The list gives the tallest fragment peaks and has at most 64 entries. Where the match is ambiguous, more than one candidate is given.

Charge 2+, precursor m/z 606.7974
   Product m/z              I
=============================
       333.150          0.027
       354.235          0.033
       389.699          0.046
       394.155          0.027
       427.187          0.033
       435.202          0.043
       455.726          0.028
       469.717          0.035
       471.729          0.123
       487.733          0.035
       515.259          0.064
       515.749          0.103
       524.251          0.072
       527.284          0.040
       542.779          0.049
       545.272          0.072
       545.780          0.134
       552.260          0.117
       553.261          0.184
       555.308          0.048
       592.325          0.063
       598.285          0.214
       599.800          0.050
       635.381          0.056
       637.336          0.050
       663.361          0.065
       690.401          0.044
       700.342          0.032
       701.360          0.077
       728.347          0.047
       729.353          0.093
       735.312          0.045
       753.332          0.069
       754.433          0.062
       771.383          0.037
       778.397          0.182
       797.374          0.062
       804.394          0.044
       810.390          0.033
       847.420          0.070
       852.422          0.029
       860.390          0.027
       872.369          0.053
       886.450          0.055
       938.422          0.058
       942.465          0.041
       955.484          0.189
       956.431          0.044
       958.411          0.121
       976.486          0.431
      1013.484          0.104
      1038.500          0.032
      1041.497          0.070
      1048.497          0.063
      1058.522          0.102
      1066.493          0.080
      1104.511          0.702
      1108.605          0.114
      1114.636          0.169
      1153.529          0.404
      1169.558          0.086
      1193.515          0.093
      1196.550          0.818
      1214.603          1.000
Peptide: RALHNADC(+57.02)QK
Match confidence: strong, 90%
Modified residues: carbamidomethylation on C8; Formula: C48H81N19O16S; Mass error: -2.2 ppm; Share of listed intensity explained: 12%; Backbone bonds with an ion: 7 of 9; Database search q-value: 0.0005; Measured neutral mass: 1211.580 Da
Fragment assignments:
598.285 → prec-NH3++
778.397 → b(7)
1066.493 → b(9)
663.361 → b(6)
592.325 → b(5)
938.422 → b(8)
872.369 → y(7)
389.699 → b(7)++
735.312 → y(6)
435.202 → y(3)
469.717 → b(8)++

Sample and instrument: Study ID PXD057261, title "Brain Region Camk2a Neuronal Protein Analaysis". Sample organism: Mus musculus. Experimental condition: extract: BONCAT-labelled protein enrichment (DBCO beads). Digested with trypsin. These spectra were measured on timsTOF Pro.